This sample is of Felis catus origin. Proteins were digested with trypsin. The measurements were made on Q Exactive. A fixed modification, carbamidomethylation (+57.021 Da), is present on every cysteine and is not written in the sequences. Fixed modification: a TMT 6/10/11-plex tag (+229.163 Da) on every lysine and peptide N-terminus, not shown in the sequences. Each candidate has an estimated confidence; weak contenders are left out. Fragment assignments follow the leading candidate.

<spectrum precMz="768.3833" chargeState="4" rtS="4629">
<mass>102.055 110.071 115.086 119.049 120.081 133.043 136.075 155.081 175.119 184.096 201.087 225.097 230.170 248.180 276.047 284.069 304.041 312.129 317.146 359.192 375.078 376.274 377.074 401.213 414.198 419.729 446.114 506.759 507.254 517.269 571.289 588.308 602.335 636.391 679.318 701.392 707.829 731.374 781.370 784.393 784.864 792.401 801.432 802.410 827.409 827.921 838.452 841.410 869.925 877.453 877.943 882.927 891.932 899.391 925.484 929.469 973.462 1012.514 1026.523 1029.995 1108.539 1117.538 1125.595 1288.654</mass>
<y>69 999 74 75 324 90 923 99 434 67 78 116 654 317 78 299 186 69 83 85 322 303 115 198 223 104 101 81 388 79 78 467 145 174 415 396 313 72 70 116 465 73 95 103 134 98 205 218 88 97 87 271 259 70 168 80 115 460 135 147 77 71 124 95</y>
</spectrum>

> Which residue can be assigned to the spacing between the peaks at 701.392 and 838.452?
The interval measures 137.060 and matches histidine (H), residue mass 137.059.

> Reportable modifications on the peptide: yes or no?
The answer is no.

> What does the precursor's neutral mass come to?
Neutral mass = 4 × (m/z − 1.00728) = 3069.504 Da.

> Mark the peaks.
E immonium 102.055
H immonium 110.071
Y immonium 136.075
internal GP 155.081
y1 175.119
internal SH 225.097
intact tag 230.170
internal SSH 312.129
b4++ 401.213
internal ANVE 414.198
y7++ 419.729
y9++ 506.759
b6++ 507.254
y4 517.269
y5 588.308
b9++ 679.318
y6 701.392
b10++ 707.829
b4-NH3 784.393
b12++ 784.864
y7 838.452
b13++ 841.410
b14-H2O++ 882.927
b14++ 891.932
y8 925.484
b15++ 973.462
y9 1012.514
b16++ 1029.995
y10 1125.595
y11 1288.654

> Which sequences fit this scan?
NWRDPDQTDGPGLTYLSSHIANVER
Posterior probability: 99%

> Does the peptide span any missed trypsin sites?
It contains 1, located after R3.